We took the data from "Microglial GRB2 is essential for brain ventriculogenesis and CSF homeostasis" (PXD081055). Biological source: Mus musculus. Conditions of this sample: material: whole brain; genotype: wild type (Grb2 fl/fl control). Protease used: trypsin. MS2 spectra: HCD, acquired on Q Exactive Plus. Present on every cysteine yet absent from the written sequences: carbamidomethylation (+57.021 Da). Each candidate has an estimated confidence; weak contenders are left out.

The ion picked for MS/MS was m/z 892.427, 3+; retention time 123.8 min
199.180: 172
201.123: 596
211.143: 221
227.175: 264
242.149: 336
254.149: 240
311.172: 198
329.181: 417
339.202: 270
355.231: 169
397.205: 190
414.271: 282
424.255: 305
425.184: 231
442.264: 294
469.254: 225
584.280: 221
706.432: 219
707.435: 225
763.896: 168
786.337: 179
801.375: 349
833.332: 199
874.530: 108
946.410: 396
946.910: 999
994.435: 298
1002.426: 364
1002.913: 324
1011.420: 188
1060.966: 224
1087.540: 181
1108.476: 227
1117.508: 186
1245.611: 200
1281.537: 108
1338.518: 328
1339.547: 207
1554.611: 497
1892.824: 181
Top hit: TVAGIIVEPIQSEGGDN(+0.98)HASDDFFR, 0.55; or another sequence or form, 0.45
Measured neutral mass: 2674.259 Da
Assigned peaks:
946.910: y17^2
201.123: b2
1554.611: y14
329.181: b4
1002.426: y18-18^2
242.149: IQ internal
1338.518: y12
1002.913: y18-17^2
424.255: b5-18
994.435: y8
442.264: b5
414.271: a5
339.202: PIQ internal
227.175: II internal
254.149: b3-18
469.254: y3
1060.966: y19^2
211.143: PI internal
584.280: y4
833.332: y15-17^2
311.172: b4-18
1011.420: y18^2
1117.508: y20^2
1892.824: y17
786.337: y6
199.180: II-28 internal
355.231: AGII internal
1281.537: y11